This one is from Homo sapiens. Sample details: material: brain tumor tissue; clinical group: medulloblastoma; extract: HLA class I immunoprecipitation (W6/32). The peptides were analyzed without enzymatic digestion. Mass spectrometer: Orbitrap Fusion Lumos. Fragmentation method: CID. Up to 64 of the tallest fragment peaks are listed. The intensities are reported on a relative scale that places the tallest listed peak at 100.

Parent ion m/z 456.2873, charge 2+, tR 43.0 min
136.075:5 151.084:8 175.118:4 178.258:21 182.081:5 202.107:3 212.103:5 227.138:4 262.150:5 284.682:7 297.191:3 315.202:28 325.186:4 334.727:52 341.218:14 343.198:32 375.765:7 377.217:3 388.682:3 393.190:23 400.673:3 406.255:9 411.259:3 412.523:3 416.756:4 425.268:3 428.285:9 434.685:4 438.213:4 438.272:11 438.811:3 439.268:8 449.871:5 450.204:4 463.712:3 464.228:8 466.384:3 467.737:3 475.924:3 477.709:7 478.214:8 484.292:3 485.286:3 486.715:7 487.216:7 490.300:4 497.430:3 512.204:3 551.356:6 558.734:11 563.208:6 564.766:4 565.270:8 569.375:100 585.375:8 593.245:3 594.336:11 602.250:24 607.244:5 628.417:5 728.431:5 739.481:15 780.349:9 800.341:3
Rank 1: ATGIILPAR
Estimated confidence: 98%
Protein match: Hairy/enhancer-of-split related with YRPW motif-like protein (HEYL, Q9NQ87)
Organism: Homo sapiens
Neutral mass: 910.560 Da
Matched peaks:
ion	m/z
b6	569.375
b4	343.198
a4	315.202
y7	739.481
b5-H2O	438.272
y4-NH3	439.268
b6-H2O	551.356
b3-H2O	212.103
y1	175.118
b4-H2O	325.186